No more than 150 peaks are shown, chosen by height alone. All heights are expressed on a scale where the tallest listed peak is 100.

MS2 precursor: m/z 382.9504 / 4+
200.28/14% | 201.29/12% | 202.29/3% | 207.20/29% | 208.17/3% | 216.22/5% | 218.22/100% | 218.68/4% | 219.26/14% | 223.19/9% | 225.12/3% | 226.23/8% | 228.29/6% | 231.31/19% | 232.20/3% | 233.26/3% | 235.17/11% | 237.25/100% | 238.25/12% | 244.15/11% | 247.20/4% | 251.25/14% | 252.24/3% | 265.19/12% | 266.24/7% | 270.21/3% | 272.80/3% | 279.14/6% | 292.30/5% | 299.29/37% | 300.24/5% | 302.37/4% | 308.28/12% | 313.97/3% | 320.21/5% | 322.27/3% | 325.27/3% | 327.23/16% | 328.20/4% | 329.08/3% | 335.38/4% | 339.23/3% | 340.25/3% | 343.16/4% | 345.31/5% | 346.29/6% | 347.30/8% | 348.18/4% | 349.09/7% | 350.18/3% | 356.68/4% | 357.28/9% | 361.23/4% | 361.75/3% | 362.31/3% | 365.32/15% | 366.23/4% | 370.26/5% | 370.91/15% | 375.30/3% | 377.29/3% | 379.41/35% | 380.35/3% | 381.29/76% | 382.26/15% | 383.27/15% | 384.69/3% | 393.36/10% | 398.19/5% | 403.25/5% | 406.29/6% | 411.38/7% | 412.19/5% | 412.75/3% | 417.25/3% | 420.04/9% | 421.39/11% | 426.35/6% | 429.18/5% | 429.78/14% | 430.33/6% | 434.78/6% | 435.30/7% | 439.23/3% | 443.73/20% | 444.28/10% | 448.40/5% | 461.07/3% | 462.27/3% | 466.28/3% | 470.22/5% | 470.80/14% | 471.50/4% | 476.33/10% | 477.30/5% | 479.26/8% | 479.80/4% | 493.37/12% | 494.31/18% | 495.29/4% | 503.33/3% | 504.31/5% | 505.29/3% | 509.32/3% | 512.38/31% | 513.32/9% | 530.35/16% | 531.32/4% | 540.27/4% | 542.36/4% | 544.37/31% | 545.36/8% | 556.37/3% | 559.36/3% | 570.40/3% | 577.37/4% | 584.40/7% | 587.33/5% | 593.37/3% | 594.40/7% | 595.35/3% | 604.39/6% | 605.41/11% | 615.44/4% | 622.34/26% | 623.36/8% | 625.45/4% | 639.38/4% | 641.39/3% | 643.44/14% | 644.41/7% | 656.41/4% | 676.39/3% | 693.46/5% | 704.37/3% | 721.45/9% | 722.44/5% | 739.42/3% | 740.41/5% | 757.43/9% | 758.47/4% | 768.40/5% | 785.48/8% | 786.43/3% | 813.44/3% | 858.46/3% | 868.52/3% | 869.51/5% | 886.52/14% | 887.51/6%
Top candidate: TYKHINEVYYAK (prob. 99%)
Precursor error: +0.2 ppm
Cleavages seen: 6 of 11
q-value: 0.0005
Precursor neutral mass: 1527.772 Da
Order taken from the database: T1-Y2, I5-N6, E7-V8, A11-K12
Annotation: 218.22 is y2; 237.25 is a2; 265.19 is b2; 365.32 is a3; 379.41 is b6(2+); 393.36 is b3; 443.73 is y7(2+) or b7(2+); 493.37 is b8(2+); 512.38 is b4-18; 530.35 is b4; 531.32 is b4+i; 544.37 is y4; 545.36 is y4+i; 643.44 is y5 or b5; 757.43 is b6; 758.47 is b6+i; 886.52 is y7 or b7

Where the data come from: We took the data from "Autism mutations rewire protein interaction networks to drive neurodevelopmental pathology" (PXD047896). Species sampled: Homo sapiens. Conditions of this sample: method: Orbitrap Fusion Lumos, label-free. Proteins were proteolysed with trypsin. The technique used to fragment the peptides was HCD. Expect fragment mass errors of up to 0.5 m/z.